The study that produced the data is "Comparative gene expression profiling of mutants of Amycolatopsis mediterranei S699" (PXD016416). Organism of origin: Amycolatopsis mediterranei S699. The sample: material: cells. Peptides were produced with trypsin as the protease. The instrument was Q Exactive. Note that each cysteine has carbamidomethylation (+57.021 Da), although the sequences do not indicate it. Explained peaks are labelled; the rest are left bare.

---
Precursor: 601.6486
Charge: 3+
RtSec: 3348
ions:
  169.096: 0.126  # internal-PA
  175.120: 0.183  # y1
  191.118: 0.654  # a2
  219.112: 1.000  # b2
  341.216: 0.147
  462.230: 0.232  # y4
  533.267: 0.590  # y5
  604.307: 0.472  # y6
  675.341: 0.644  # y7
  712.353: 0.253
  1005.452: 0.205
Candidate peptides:
* AFVPASLLDDVAAAASER	highly likely
Elemental formula: C79H127N21O27
Matched intensity: 87%
Backbone bonds with an ion: 6 of 17